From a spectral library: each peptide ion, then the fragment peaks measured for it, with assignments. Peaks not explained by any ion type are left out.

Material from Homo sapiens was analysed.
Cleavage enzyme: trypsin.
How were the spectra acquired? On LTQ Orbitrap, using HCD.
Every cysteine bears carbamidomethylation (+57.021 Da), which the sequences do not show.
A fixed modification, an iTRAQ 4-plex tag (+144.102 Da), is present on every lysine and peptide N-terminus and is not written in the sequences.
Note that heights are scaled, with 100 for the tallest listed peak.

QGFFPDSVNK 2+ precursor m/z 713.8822
120.081 17 imm. F
145.109 49 intact tag
185.092 4 int. PD-CO
213.086 5 int. PD
245.173 8 a1
273.168 20 b1
274.188 3 y1-NH3
282.108 4 int. PDS-H2O
291.214 75 y1
300.118 3 int. PDS
330.188 10 b2
387.247 4 y2-H2O
388.230 47 y2-NH3
405.257 84 y2
449.262 100 a3
460.227 6 b3-NH3
477.257 76 b3
504.325 21 y3
573.341 2 y4-H2O
574.333 5 y4-NH3
591.357 83 y4
596.330 36 a4
607.299 3 b4-NH3
624.325 49 b4
689.357 3 y5-NH3
704.873 5 prec-H2O²⁺
705.368 26 prec-NH3²⁺
706.382 12 y5
785.425 3 y6-H2O
786.415 7 y6-NH3
803.437 51 y6
836.400 7 b6
950.502 4 y7
951.506 5 y7 iso1
Confidence: secure, 99%

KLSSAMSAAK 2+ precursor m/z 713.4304
145.108 21 intact tag
274.189 6 y1-NH3
291.216 100 y1
362.253 61 y2
389.312 5 a1
417.307 12 b1
433.290 29 y3
488.282 12 b7-H2O²⁺
502.397 6 a2
520.322 31 y4
530.393 12 b2
599.414 14 b3-H2O
651.363 17 y5
686.446 10 b4-H2O
704.422 17 prec-H2O²⁺
722.400 11 y6
757.483 9 b5-H2O
775.495 8 b5
809.435 9 y7
896.463 12 y8
Confidence: secure, 99%